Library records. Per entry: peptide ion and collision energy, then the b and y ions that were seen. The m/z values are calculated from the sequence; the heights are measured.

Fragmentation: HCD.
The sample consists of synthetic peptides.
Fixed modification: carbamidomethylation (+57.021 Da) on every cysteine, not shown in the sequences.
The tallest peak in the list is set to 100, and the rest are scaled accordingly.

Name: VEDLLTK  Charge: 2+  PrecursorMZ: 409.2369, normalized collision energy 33
147.113,32 (y_1)
229.118,53 (b_2)
248.160,100 (y_2)
344.145,13 (b_3)
361.245,38 (y_3)
474.329,30 (y_4)
589.356,62 (y_5)
718.398,80 (y_6)

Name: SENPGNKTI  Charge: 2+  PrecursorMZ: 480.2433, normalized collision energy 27
132.102,7 (y_1)
217.082,58 (b_2)
233.150,5 (y_2)
315.184,25 (y_6(2+))
331.125,17 (b_3)
361.245,5 (y_3)
372.206,27 (y_7(2+))
475.287,4 (y_4)
532.309,10 (y_5)
629.362,100 (y_6)
743.405,32 (y_7)
828.385,8 (b_8)

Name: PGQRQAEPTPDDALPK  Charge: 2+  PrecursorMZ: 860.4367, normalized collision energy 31
147.113,7 (y_1)
244.166,100 (y_2)
357.250,7 (y_3)
428.287,17 (y_4)
543.314,7 (y_5)
577.290,3 (y_11(2+))
646.797,10 (b_12(2+))
682.315,30 (b_13(2+))
738.857,17 (b_14(2+))
755.393,3 (y_7)
767.379,20 (b_7)
953.494,7 (y_9)
965.480,10 (b_9)
1153.573,53 (y_11)
1177.560,10 (b_11)
1292.587,13 (b_12)
1363.624,7 (b_13)
1476.708,47 (b_14)